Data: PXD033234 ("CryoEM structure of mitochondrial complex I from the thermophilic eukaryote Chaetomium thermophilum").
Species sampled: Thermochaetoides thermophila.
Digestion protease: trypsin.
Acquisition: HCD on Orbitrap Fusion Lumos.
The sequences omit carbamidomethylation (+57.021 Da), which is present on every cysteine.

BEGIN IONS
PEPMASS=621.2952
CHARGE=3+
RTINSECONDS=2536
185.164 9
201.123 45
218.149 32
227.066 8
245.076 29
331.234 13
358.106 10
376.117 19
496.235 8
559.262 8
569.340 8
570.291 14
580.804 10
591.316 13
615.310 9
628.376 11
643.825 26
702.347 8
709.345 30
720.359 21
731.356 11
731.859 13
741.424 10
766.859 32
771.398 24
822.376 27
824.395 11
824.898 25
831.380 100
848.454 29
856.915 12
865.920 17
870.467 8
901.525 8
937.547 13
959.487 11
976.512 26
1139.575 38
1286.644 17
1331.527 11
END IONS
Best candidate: SLEDMFYQKEMEIAK
Certainty: 0.99
Mods: none
Monoisotopic mass: 1860.8638 Da
Error: -0.0 ppm
Explained intensity: 71%
Bonds covered: 11 of 14
Taxon: Chaetomium thermophilum
Order not fixed by the main ion series: S1-L2, M11-E12, A14-K15
Marked peaks:
831.380,y13++
201.123,b2
1139.575,y9
766.859,y12++
218.149,y2
709.345,y11++
848.454,y7
245.076,int(ED)
822.376,y13-H2O++
643.825,y10++
976.512,y8
720.359,y6
376.117,int(EDM)
1286.644,y10
570.291,y9++
331.234,y3
591.316,y5
959.487,y8-NH3
358.106,int(EDM-H2O)
702.347,y6-H2O
227.066,int(ED-H2O)